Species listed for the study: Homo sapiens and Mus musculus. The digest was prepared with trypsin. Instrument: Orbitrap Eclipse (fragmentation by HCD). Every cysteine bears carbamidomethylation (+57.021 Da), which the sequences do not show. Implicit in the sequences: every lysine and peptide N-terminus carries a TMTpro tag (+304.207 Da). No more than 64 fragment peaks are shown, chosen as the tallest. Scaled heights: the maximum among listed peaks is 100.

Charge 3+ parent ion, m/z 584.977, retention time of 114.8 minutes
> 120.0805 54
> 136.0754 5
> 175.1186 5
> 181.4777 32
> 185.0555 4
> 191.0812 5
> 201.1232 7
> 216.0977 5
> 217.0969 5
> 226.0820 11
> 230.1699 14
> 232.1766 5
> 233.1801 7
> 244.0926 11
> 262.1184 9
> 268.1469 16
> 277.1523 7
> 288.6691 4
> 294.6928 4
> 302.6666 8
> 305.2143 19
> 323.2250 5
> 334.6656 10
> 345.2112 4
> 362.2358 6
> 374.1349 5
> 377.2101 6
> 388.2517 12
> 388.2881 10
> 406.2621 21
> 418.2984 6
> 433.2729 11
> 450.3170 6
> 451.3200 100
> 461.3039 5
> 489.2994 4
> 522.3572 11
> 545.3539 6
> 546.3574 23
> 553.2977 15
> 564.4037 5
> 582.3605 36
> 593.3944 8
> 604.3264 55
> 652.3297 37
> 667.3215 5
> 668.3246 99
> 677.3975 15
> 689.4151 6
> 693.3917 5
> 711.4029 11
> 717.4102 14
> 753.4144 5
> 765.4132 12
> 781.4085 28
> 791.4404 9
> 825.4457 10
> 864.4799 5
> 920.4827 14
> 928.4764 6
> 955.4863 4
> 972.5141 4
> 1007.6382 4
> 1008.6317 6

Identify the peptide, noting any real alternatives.
1. TM(ox)DIFNEMK (0.99)

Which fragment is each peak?
120.0805	F immonium
216.0977	NE-CO internal
226.0820	NE-H2O internal
244.0926	NE internal
262.1184	FN internal
305.2143	intact tag
406.2621	b1
451.3200	y1
489.2994	b2-CH4SO
553.2977	b2
582.3605	y2
604.3264	b3-CH4SO
668.3246	b3
693.3917	y3-H2O
711.4029	y3
717.4102	b4-CH4SO
753.4144	a4
781.4085	b4
825.4457	y4
864.4799	b5-CH4SO
928.4764	b5
955.4863	y5-NH3
972.5141	y5
Probable co-eluting peptide: GALMNEIQAAK, 3+, precursor 585.34. Ions: b2 433.2729, y2 522.3572, b3 546.3574, y3 593.3944, b4 677.3975, b5 791.4404, b6 920.4827